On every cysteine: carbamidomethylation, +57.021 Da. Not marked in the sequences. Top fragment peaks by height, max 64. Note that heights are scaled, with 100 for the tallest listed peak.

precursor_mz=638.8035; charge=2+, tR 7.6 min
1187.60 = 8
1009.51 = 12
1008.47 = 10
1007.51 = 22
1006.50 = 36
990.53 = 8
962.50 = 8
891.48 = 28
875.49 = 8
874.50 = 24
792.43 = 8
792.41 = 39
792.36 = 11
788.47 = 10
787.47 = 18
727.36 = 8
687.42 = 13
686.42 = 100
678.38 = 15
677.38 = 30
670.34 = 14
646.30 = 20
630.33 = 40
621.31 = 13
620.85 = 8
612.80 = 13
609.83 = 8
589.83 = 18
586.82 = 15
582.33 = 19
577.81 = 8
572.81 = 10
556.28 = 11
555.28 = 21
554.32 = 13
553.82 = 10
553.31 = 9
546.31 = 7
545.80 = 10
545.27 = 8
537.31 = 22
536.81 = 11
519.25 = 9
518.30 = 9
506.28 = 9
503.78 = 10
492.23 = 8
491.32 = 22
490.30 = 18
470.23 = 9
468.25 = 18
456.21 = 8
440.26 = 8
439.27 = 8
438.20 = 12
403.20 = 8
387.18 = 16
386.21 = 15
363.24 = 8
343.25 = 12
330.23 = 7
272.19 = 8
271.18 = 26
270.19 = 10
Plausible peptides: no reliable match

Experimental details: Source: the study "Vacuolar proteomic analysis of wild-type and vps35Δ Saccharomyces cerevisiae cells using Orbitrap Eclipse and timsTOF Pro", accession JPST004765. Origin (species): Saccharomyces cerevisiae. The sample: strain: BY4741; material: isolated vacuoles; genotype: vps35 deletion; time: stationary phase. Enzyme: trypsin. Fragment masses are of low resolution, good to about 0.5 m/z.